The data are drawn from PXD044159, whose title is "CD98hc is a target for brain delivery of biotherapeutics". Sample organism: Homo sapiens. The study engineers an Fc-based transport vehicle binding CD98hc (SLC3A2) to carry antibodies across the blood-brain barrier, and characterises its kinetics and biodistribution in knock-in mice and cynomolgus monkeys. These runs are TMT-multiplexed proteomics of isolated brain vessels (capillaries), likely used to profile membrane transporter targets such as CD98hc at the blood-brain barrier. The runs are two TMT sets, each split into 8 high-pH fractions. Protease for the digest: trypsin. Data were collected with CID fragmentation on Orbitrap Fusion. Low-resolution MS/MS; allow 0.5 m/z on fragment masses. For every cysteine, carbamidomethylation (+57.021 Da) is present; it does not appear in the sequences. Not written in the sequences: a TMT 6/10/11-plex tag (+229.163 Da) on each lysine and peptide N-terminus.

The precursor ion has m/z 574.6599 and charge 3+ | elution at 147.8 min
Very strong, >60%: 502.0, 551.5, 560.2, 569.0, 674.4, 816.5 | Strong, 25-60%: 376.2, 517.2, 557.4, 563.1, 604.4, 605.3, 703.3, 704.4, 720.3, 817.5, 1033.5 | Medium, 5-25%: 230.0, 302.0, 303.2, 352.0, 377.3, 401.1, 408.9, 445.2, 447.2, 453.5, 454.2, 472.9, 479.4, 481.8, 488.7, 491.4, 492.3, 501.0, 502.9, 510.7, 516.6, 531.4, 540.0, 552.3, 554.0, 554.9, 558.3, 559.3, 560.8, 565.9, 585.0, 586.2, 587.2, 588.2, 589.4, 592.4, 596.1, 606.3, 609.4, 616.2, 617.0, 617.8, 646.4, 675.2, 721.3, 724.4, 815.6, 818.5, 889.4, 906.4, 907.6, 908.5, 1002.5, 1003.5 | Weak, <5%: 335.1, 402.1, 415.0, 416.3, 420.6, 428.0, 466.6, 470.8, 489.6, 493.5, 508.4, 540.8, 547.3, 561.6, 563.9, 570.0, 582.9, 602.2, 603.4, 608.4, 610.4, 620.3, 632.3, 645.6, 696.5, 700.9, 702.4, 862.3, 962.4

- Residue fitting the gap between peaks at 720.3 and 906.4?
  Peak-to-peak difference 186.1; matches tryptophan (W), residue mass 186.1.

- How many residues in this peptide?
  10 residues long.

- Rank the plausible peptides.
  VVFQIWDNDK (99%)

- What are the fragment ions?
  569.0  prec-18^3
502.0  b6^2
816.5  b5
376.2  y1
703.3  b4
720.3  y4
605.3  y3
557.4  b3-18
408.9  b5^2
454.2  y5^2
889.4  y5-17
616.2  b8^2
559.3  b7^2
510.7  y6^2
1002.5  b6
906.4  y5
587.2  y3-18
377.3  y1 iso1
1003.5  b6 iso1
558.3  b3-18 iso1
547.3  a3

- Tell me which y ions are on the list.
  y1, y3, y4, y5 and y6.

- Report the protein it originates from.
  Dysferlin (DYSF, O75923), residues 1906 to 1915.

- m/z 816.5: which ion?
  The peak at m/z 816.5 is assigned to b5, which represents the first 5 residues (VVFQI), charge 1+.